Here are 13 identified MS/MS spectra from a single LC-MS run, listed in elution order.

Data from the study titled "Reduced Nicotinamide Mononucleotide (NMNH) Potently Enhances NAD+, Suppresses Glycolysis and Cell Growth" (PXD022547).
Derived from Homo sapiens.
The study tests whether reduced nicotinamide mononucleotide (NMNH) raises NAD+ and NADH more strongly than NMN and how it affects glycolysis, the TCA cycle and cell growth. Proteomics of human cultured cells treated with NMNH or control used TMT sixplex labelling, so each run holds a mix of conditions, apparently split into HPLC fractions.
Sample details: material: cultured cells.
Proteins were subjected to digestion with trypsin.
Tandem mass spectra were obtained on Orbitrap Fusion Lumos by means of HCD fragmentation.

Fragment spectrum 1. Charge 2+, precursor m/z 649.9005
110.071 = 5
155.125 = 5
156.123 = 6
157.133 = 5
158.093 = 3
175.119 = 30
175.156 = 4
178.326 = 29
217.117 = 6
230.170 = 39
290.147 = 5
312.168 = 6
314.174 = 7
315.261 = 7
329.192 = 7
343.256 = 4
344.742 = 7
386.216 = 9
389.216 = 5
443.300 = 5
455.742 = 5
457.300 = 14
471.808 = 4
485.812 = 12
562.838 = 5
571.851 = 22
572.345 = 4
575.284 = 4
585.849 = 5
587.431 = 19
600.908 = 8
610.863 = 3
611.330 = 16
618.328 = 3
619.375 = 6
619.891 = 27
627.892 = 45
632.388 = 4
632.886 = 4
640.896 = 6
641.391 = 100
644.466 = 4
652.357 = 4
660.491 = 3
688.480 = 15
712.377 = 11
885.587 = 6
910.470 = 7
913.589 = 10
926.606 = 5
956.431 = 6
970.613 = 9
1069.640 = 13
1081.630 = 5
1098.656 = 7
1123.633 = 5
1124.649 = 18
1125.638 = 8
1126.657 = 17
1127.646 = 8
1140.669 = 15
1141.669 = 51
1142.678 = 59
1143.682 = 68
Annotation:
y1 +R: 175.12
y3 +PG: 329.19
y4 +G: 386.22
y6 +PQ: 611.33
y7 +T: 712.38
b1 +[TMT6plex]-K[TMT6plex]: 587.43
b2 +T: 688.48
b4 +PQ: 913.59
b4++: 457.30
b5 +G: 970.61
b5++: 485.81
y1-NH3: 158.09
y3-NH3: 312.17
a2: 660.49
parent-H2O++: 640.90
parent-NH3++: 641.39
intact tag: 230.17
Matches:
1. [TMT6plex]-K[TMT6plex]TPQGPGR	0.98
Modified residues: a TMT 6/10/11-plex tag on the N-terminus and a TMT 6/10/11-plex tag on K1
Chemical formula: C51[13C]8H101N15[15N]2O15
Calculated mass: 1297.7872 Da
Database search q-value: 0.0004
Organism: Homo sapiens

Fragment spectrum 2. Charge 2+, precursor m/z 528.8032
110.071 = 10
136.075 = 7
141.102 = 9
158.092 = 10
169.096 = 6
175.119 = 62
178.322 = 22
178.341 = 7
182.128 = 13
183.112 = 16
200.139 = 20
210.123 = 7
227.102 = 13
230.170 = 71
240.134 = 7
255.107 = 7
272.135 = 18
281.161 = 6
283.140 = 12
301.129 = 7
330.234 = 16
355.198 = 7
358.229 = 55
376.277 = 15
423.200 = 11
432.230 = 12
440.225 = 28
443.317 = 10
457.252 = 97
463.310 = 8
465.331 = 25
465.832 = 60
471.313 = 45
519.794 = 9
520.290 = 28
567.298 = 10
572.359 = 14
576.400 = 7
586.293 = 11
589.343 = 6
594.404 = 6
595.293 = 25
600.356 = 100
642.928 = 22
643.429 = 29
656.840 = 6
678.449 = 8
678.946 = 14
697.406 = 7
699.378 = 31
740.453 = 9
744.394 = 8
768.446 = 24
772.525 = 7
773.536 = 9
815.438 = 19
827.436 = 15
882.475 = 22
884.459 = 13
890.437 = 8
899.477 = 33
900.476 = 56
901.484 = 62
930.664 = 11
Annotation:
y1 +R: 175.12
y4 +PAN: 457.25
y5 +E: 586.29
y6 +I: 699.38
b1 +[TMT6plex]-Q: 358.23
b2 +I: 471.31
b3 +E: 600.36
b4 +P: 697.41
b5 +A: 768.45
y1-NH3: 158.09
y2-NH3: 272.14
y4-NH3: 440.23
a1: 330.23
a2: 443.32
a3: 572.36
a5: 740.45
parent-H2O++: 519.79
parent-NH3++: 520.29
PA-CO internal: 141.10
PA internal: 169.10
EP internal: 227.10
PAN internal: 283.14
intact tag: 230.17
Matches:
1. [TMT6plex]-QIEPANR	0.99
Modified residues: a TMT 6/10/11-plex tag on the N-terminus
Chemical formula: C42[13C]4H78N13[15N]O14
Calculated mass: 1055.5926 Da
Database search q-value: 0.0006
Organism: Homo sapiens

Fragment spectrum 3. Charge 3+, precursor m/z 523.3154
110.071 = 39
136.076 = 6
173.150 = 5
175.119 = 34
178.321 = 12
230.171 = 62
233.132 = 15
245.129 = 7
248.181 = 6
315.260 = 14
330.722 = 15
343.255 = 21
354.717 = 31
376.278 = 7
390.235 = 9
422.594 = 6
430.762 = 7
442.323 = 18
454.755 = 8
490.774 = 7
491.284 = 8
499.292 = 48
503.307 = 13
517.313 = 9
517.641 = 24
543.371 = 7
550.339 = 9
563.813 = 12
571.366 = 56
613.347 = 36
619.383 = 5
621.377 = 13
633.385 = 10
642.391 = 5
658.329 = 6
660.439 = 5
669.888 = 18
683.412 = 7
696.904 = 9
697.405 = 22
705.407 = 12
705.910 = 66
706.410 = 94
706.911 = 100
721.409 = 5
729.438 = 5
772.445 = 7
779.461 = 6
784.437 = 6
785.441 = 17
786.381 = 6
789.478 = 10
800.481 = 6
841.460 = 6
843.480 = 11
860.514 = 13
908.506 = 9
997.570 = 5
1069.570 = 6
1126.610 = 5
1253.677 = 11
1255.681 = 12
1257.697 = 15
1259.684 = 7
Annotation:
y1 +R: 175.12
y3 +K[TMT6plex]Q: 660.44
y3++: 330.72
y4 +E: 789.48
y5 +A: 860.51
y5++: 430.76
y6 +H: 997.57
y6++: 499.29
y7 +E: 1126.61
y7++: 563.81
y8++ +V: 613.35
b1 +[TMT6plex]-I: 343.26
b2 +V: 442.32
b3 +E: 571.37
b4++ +H: 354.72
b5 +A: 779.46
b5++: 390.24
b6 +E: 908.51
b6++: 454.76
b7++ +K[TMT6plex]: 633.39
y4-NH3: 772.45
y6-NH3++: 490.77
a1: 315.26
a3: 543.37
parent-H2O+++: 517.31
parent-NH3+++: 517.64
Imm-H: 110.07
intact tag: 230.17
Matches:
1. [TMT6plex]-IVEHAEK[TMT6plex]QR	0.99
Modified residues: a TMT 6/10/11-plex tag on the N-terminus and a TMT 6/10/11-plex tag on K7
Chemical formula: C63[13C]8H120N18[15N]2O19
Calculated mass: 1566.9248 Da
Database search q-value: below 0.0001
Organism: Homo sapiens

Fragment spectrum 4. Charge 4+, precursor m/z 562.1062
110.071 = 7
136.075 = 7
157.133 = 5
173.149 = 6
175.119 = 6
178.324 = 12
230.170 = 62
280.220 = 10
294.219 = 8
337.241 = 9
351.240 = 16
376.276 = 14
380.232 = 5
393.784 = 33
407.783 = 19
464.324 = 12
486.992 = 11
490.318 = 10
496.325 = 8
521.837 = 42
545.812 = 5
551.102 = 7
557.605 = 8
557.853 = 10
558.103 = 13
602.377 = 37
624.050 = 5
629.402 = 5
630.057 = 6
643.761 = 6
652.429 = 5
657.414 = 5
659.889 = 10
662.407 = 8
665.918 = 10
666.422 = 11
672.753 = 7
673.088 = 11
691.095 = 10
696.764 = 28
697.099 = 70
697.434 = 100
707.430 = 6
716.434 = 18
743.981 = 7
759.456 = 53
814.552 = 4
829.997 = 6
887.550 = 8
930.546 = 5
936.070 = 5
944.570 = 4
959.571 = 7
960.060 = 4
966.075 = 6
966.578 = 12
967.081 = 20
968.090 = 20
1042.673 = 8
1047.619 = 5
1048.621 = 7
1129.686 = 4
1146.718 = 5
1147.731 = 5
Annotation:
y1 +K[TMT6plex]: 376.28
y2 +N: 490.32
y4 +TA: 662.41
y5 +P: 759.46
y5++: 380.23
y7++ +SK[TMT6plex]: 602.38
y8++ +D: 659.89
y9++ +L: 716.43
y11++ +NI: 830.00
b1++ +[TMT6plex]-K[TMT6plex]: 294.22
b2++ +N: 351.24
b3 +I: 814.55
b3++: 407.78
b4++ +L: 464.32
b5 +D: 1042.67
b5++: 521.84
b6 +S: 1129.69
b7++ +K[TMT6plex]: 743.98
b7+++: 496.33
b11+++: 624.05
y9-H2O++: 707.43
parent-H2O++++: 557.61
parent-NH3++++: 557.85
intact tag: 230.17
parent-NH3++++ isotope: 558.10
Matches:
1. [TMT6plex]-K[TMT6plex]NILDSK[TMT6plex]PTANK[TMT6plex]	0.99
Modified residues: a TMT 6/10/11-plex tag on the N-terminus, a TMT 6/10/11-plex tag on K1, a TMT 6/10/11-plex tag on K7 and a TMT 6/10/11-plex tag on K12
Chemical formula: C89[13C]16H181N21[15N]4O27
Calculated mass: 2244.3977 Da
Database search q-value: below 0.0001
Organism: Homo sapiens

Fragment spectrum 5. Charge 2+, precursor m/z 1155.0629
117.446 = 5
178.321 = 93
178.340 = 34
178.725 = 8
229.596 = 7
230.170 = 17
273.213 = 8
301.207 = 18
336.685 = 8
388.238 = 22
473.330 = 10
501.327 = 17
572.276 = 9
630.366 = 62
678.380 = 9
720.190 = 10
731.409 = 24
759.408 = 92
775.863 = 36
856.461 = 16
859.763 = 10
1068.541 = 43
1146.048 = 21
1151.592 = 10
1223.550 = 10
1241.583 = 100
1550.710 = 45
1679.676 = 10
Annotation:
y6: 572.28
y14: 1241.58
y17 +PPD: 1550.71
y17++: 775.86
b1 +[TMT6plex]-A: 301.21
b2 +S: 388.24
b3 +L: 501.33
b4 +E: 630.37
b5 +E: 759.41
b6 +P: 856.46
b8 +PD: 1068.54
a1: 273.21
a3: 473.33
a5: 731.41
parent-H2O++: 1146.05
intact tag: 230.17
Matches:
1. [TMT6plex]-ASLEEPPDGPSAGQATGPGEGR	0.90
Modified residues: a TMT 6/10/11-plex tag on the N-terminus
Chemical formula: C93[13C]4H154N27[15N]O37
Calculated mass: 2308.1134 Da
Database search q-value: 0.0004
Organism: Homo sapiens

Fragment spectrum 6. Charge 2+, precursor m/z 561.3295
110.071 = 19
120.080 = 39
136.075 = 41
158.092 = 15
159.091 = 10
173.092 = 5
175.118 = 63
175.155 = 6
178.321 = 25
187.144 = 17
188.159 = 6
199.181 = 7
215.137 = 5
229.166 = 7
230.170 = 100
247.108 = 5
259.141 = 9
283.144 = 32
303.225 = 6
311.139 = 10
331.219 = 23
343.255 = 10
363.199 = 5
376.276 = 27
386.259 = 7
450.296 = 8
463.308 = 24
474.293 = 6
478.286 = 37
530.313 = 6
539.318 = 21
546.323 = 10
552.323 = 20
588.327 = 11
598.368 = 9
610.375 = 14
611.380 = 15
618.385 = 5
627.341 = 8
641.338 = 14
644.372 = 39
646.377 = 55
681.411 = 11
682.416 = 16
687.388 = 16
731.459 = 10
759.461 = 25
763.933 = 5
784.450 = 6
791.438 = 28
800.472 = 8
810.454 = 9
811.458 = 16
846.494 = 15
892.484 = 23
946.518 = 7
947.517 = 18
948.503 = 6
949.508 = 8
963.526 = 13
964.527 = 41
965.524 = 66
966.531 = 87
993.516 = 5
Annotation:
y1 +R: 175.12
y3 +ST: 363.20
y6 +PAL: 644.37
y7 +F: 791.44
b1 +[TMT6plex]-T: 331.22
b2 +F: 478.29
b4 +PA: 646.38
b5 +L: 759.46
b6 +S: 846.49
y1-NH3: 158.09
y2-NH3: 259.14
y6-NH3: 627.34
a1: 303.23
a2: 450.30
a4: 618.39
parent-H2O++: 552.32
Imm-F: 120.08
intact tag: 230.17
Matches:
1. [TMT6plex]-TFPALSTR	0.99
Modified residues: a TMT 6/10/11-plex tag on the N-terminus
Chemical formula: C48[13C]4H85N12[15N]O14
Calculated mass: 1120.6443 Da
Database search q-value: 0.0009
Organism: Homo sapiens

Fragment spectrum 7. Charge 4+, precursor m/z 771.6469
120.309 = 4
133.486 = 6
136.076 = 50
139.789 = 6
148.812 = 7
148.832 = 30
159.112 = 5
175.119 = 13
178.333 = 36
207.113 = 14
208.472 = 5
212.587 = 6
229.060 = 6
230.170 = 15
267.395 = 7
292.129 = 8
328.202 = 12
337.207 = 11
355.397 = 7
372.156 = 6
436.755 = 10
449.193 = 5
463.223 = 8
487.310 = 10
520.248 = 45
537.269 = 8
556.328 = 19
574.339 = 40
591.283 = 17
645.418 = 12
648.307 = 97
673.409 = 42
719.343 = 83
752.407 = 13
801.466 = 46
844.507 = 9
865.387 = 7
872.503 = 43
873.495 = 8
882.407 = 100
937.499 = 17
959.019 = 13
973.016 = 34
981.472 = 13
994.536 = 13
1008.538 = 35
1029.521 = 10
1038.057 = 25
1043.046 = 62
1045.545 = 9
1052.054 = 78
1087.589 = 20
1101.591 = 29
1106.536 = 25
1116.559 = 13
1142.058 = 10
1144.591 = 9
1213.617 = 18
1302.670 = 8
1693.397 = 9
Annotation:
y1 +R: 175.12
y5: 463.22
y6 +G: 520.25
y7 +A: 591.28
y8 +G: 648.31
y9 +A: 719.34
y10 +Y: 882.41
y11 +V: 981.47
y24++: 1106.54
y25++ +A: 1142.06
b3 +[TMT6plex]-SLG: 487.31
b4 +S: 574.34
b5 +V: 673.41
b6 +Q: 801.47
b7 +A: 872.50
b13++: 752.41
b17++: 937.50
b18++ +A: 973.02
b19++ +A: 1008.54
b20++ +S: 1052.05
b21++ +V: 1101.59
y10-NH3: 865.39
b4-H2O: 556.33
b20-H2O++: 1043.05
b26-NH3++: 1302.67
a7: 844.51
YGA internal: 292.13
Imm-Y: 136.08
intact tag: 230.17
Matches:
1. [TMT6plex]-SLGSVQAPSYGARPVSSAASVYAGAGGSGSR	0.99
Modified residues: a TMT 6/10/11-plex tag on the N-terminus
Chemical formula: C128[13C]4H212N39[15N]O45
Calculated mass: 3082.5635 Da
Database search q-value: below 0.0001
Organism: Homo sapiens

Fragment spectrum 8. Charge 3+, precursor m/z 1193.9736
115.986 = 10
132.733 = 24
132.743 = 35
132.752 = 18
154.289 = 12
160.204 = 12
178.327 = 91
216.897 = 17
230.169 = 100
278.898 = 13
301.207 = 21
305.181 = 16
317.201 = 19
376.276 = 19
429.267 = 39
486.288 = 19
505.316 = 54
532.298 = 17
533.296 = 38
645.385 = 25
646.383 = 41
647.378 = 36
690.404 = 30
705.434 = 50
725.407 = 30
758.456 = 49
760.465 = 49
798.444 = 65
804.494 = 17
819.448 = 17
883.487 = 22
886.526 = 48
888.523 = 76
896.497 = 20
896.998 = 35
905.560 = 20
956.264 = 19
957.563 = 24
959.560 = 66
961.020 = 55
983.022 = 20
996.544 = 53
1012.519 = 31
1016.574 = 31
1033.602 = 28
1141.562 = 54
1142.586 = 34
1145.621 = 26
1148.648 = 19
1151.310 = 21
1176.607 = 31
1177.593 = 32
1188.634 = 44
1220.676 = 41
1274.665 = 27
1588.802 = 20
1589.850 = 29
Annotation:
y2 +K[TMT6plex]E: 505.32
y4 +TV: 705.43
y5 +V: 804.49
y6 +T: 905.56
y7 +Q: 1033.60
y8 +D: 1148.65
b1 +[TMT6plex]-A: 301.21
b2 +Q: 429.27
b3 +G: 486.29
b6 +PAA: 725.41
b8 +SA: 883.49
b9 +E: 1012.52
b10 +E: 1141.56
b12++ +PK[TMT6plex]: 798.44
b14++ +PV: 896.50
b15++ +E: 961.02
b16++ +A: 996.54
y6-NH3: 888.52
y7-NH3: 1016.57
intact tag: 230.17
b14++ isotope: 897.00
Matches:
1. [TMT6plex]-AQGPAASAEEPK[TMT6plex]PVEAPAANSDQTVTVK[TMT6plex]E	0.99
Modified residues: a TMT 6/10/11-plex tag on the N-terminus, a TMT 6/10/11-plex tag on K12 and a TMT 6/10/11-plex tag on K28
Chemical formula: C146[13C]12H258N37[15N]3O53
Calculated mass: 3578.9037 Da
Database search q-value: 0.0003
Organism: Homo sapiens

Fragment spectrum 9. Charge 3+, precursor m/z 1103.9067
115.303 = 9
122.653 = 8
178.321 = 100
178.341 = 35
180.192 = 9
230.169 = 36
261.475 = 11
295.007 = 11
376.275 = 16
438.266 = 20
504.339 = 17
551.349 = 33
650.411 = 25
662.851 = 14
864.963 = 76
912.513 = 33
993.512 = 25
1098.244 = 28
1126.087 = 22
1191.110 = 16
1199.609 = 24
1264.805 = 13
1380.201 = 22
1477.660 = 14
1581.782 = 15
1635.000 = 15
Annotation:
y1 +K[TMT6plex]: 376.28
y3 +AG: 504.34
y13++: 864.96
y16++ +AAD: 993.51
y18++ +HQ: 1126.09
y19++ +F: 1199.61
y22++ +VFD: 1380.20
b2 +[TMT6plex]-AH: 438.27
b3 +I: 551.35
b4 +V: 650.41
b6 +FD: 912.51
b9++ +FHQ: 662.85
b12 +AAD: 1581.78
y19-NH3++: 1191.11
parent-NH3+++: 1098.24
intact tag: 230.17
Matches:
1. [TMT6plex]-AHIVFDFHQAADGIQEQQRQEQAGK[TMT6plex]	0.90
Modified residues: a TMT 6/10/11-plex tag on the N-terminus and a TMT 6/10/11-plex tag on K25
Chemical formula: C139[13C]8H227N41[15N]2O44
Calculated mass: 3308.7056 Da
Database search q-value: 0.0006
Organism: Homo sapiens

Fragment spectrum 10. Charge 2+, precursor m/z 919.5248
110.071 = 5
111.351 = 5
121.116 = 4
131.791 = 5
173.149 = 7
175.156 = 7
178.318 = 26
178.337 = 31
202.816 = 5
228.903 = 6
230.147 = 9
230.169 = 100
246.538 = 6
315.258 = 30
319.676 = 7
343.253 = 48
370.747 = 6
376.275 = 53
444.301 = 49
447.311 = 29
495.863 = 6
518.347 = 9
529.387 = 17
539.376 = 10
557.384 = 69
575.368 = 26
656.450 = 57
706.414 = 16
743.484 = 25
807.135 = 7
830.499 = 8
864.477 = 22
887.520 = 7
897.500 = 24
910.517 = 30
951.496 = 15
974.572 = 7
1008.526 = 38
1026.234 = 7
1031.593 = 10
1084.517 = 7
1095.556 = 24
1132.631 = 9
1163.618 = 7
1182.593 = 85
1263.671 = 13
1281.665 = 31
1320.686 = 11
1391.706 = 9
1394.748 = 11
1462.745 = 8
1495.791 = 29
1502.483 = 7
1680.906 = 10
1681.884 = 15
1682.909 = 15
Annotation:
y1 +K[TMT6plex]: 376.28
y2 +A: 447.31
y3 +A: 518.35
y4 +G: 575.37
y5 +M: 706.41
y7 +GT: 864.48
y8 +S: 951.50
y9 +G: 1008.53
y10 +S: 1095.56
y11 +S: 1182.59
y12 +V: 1281.67
y13 +L: 1394.75
y14 +T: 1495.79
b1 +[TMT6plex]-I: 343.25
b2 +T: 444.30
b3 +L: 557.38
b4 +V: 656.45
b5 +S: 743.48
b8 +SGS: 974.57
b9 +G: 1031.59
b10 +T: 1132.63
b11 +M: 1263.67
b12 +G: 1320.69
b3-H2O: 539.38
a1: 315.26
a3: 529.39
parent-H2O++: 910.52
intact tag: 230.17
Matches:
1. [TMT6plex]-ITLVSSGSGTMGAAK[TMT6plex]	0.99
Modified residues: a TMT 6/10/11-plex tag on the N-terminus and a TMT 6/10/11-plex tag on K15
Chemical formula: C73[13C]8H142N18[15N]2O25S
Calculated mass: 1837.0385 Da
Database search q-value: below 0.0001
Organism: Homo sapiens

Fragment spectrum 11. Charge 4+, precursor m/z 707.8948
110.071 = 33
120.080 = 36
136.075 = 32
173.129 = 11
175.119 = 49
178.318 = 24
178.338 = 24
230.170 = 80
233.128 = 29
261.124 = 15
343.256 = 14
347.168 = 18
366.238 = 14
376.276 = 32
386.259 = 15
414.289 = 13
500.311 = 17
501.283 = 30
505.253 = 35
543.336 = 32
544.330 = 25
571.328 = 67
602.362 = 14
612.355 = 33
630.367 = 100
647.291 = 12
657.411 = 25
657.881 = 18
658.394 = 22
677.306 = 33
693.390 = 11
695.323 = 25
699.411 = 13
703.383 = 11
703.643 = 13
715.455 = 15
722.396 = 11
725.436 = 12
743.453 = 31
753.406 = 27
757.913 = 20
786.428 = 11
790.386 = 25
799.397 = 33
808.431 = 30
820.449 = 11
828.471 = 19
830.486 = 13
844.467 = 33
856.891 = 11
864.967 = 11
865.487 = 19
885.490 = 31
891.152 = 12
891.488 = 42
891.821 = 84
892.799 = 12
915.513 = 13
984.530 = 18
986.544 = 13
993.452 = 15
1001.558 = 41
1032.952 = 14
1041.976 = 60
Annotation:
y1 +R: 175.12
y3 +GD: 347.17
y7: 1001.56
y7++: 501.28
y10++ +TLV: 657.88
y11++ +E: 722.40
y13++ +ML: 844.47
y18+++: 753.41
b8++: 571.33
b10++ +ML: 693.39
b11++ +E: 757.91
b12++ +T: 808.43
b13++ +L: 864.97
b20+++: 885.49
y7-NH3: 984.53
parent-H2O++++: 703.38
parent-NH3++++: 703.64
intact tag: 230.17
Matches:
1. [TMT6plex]-VLEGLREDMLETLVPK[TMT6plex]AEGDR	0.90
Modified residues: a TMT 6/10/11-plex tag on the N-terminus and a TMT 6/10/11-plex tag on K16
Chemical formula: C117[13C]8H212N30[15N]2O39S
Calculated mass: 2827.5519 Da
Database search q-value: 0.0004
Organism: Homo sapiens

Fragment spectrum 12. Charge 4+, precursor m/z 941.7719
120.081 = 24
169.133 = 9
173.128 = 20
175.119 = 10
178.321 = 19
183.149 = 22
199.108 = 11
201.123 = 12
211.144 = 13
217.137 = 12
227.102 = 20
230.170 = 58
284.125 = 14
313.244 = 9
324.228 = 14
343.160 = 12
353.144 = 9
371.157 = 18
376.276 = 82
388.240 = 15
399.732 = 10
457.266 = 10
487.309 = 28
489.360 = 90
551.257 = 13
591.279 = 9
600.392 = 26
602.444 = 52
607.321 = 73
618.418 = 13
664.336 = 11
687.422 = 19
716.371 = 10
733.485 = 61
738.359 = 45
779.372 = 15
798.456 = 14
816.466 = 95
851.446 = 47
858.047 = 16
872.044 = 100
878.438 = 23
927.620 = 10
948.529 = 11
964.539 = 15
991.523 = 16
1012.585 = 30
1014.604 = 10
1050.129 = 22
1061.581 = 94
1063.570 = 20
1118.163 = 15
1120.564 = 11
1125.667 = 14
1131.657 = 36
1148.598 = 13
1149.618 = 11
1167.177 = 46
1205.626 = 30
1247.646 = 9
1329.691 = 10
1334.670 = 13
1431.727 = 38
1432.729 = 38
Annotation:
y1 +R: 175.12
y5: 607.32
y6 +M: 738.36
y7 +L: 851.45
y8 +I: 964.54
y9 +P: 1061.58
y10 +S: 1148.60
y11 +G: 1205.63
y12 +E: 1334.67
y13 +P: 1431.73
y13++: 716.37
b2 +[TMT6plex]-SA: 388.24
b3 +V: 487.31
b4 +L: 600.39
b5 +S: 687.42
b6 +E: 816.47
b8 +PV: 1012.59
b9 +L: 1125.67
b12++ +FLK[TMT6plex]: 872.04
b15++ +PST: 1014.60
b16++ +A: 1050.13
b17++ +Y: 1131.66
b18++ +A: 1167.18
b6-H2O: 798.46
LS-CO internal: 173.13
PI-CO internal: 183.15
EP-CO internal: 199.11
LS internal: 201.12
PI internal: 211.14
EP internal: 227.10
PEG internal: 284.13
PIL internal: 324.23
PEGS internal: 371.16
PSTAYA internal: 591.28
FLK[TMT6plex] internal: 618.42
PVLFLK[TMT6plex] internal: 927.62
Imm-F: 120.08
intact tag: 230.17
y13 isotope: 1432.73
Matches:
1. [TMT6plex]-SAVLSEPVLFLK[TMT6plex]PSTAYAPEGSPILMPAYTR	0.99
Modified residues: a TMT 6/10/11-plex tag on the N-terminus and a TMT 6/10/11-plex tag on K12
Chemical formula: C169[13C]8H281N37[15N]2O48S
Calculated mass: 3763.0676 Da
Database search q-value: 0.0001
Organism: Homo sapiens

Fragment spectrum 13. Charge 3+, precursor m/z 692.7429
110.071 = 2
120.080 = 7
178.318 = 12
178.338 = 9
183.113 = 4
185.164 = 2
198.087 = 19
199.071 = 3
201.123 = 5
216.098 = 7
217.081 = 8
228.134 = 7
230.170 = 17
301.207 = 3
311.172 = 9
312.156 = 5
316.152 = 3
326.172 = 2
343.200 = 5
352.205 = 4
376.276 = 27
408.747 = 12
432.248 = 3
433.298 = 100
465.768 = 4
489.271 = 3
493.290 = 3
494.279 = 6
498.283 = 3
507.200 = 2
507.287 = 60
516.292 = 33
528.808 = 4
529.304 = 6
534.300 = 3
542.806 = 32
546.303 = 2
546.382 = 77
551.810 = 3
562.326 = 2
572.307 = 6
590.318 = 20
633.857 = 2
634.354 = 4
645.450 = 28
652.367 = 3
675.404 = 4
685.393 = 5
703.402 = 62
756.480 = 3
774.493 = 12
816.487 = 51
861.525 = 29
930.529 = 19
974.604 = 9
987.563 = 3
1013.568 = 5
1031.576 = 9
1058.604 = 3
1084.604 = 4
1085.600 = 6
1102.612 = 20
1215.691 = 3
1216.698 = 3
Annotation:
y1 +K[TMT6plex]: 376.28
y2 +G: 433.30
y3 +I: 546.38
y4 +V: 645.45
y5 +E: 774.49
y6 +S: 861.53
y7 +I: 974.60
b1 +[TMT6plex]-A: 301.21
b2 +M: 432.25
b3 +G: 489.27
b4 +T: 590.32
b5 +L: 703.40
b6 +L: 816.49
b7 +N: 930.53
b8 +T: 1031.58
b9 +A: 1102.61
b10 +I: 1215.69
y5-H2O: 756.48
b4-H2O: 572.31
b5-H2O: 685.39
b8-H2O: 1013.57
b9-H2O: 1084.60
a4: 562.33
a5: 675.40
IS-H2O internal: 183.11
NT-H2O internal: 198.09
SE-H2O internal: 199.07
IS internal: 201.12
NT internal: 216.10
SE internal: 217.08
LN internal: 228.13
SEV internal: 316.15
intact tag: 230.17
b9-H2O isotope: 1085.60
b10 isotope: 1216.70
Matches:
1. [TMT6plex]-AMGTLLNTAISEVIGK[TMT6plex]	0.99
Modified residues: a TMT 6/10/11-plex tag on the N-terminus and a TMT 6/10/11-plex tag on K16
Chemical formula: C86[13C]8H164N20[15N]2O27S
Calculated mass: 2075.2066 Da
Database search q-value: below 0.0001
Organism: Homo sapiens